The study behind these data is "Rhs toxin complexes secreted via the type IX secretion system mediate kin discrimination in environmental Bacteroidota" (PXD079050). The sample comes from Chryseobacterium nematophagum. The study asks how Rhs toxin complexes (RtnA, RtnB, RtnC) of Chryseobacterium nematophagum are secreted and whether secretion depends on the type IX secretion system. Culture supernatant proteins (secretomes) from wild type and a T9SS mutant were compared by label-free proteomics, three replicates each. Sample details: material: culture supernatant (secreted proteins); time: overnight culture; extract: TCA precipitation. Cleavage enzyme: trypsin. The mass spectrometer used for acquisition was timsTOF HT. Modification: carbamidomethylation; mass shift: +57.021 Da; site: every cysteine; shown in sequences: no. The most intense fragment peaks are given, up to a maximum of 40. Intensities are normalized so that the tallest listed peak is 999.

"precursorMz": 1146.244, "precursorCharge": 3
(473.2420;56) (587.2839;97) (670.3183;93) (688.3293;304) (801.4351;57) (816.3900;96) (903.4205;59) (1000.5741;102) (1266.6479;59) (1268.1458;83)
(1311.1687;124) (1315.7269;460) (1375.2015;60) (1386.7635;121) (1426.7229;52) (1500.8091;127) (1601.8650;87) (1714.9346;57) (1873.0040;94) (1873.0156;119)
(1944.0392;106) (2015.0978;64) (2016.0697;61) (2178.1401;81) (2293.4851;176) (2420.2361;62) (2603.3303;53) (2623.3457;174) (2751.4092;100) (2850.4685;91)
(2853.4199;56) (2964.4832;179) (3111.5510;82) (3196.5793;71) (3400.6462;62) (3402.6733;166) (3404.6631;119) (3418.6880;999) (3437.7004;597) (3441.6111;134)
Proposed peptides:
#1 [Gln->pyro-Glu]-QLTFNTQSNNQYAAGTLTNAPFAPIALTDKDK 0.99
Modified residues: cyclisation to pyroglutamate on the N-terminus; Molecular formula: C152H234N40O51; Backbone bonds with an ion: 17 of 31; Precursor neutral mass: 3435.710 Da
Fragment assignments:
ion	m/z
b(4)	473.2420
b(5)	587.2839
b(6)-H2O	670.3183
b(6)	688.3293
y(15) 2+	801.4351
b(7)	816.3900
b(8)	903.4205
y(9)	1000.5741
y(25) 2+	1311.1687
y(12)	1315.7269
y(26) 2+	1375.2015
y(13)	1386.7635
y(14)	1500.8091
y(15)	1601.8650
y(16)	1714.9346
y(18)	1873.0040
y(19)	1944.0392
y(20)	2015.0978
y(21)	2178.1401
y(23)	2420.2361
y(25)-H2O	2603.3303
y(27)	2850.4685
y(28)	2964.4832
y(29)	3111.5510